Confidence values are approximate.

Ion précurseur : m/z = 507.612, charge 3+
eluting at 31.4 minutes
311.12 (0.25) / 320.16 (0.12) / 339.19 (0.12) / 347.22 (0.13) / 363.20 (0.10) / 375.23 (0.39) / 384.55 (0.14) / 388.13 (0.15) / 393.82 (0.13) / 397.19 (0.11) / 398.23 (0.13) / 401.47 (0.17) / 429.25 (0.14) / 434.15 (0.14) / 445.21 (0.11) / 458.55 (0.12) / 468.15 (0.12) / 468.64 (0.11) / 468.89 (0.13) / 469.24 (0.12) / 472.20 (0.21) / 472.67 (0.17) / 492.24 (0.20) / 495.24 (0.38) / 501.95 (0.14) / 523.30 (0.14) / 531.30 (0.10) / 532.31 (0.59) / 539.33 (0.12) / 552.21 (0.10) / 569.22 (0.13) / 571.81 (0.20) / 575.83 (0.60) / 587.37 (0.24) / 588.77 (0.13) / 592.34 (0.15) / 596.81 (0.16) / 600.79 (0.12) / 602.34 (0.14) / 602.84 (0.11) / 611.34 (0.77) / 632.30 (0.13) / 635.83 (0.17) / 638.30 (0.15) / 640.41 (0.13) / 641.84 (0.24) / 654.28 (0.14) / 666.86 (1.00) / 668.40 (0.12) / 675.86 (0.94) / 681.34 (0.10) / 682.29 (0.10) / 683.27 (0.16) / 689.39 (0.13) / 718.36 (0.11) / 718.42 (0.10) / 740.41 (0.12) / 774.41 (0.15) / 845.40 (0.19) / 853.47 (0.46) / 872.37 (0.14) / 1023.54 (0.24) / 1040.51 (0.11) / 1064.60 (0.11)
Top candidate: GLEASPIHEVLIDK - 99%
Formula: C68H113N17O22
Share of listed intensity explained: 40%
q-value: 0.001
Neutral mass: 1519.814 Da
Residues whose order the peaks leave open: G1-L2, P6-I7, H8-E9, V10-L11, I12-K14
Marked peaks:
y(12)-H2O++ 666.86
y(12)++ 675.86
y(11)++ 611.34
y(10)++ 575.83
y(9)++ 532.31
y(7) 853.47
y(3) 375.23
y(5) 587.37
y(9)-H2O++ 523.30
PIHEVL internal 689.39

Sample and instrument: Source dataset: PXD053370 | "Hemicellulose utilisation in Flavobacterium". Organism of origin: Flavobacterium sp. F52. Digest: trypsin. Mass spectrometer used: Orbitrap Fusion.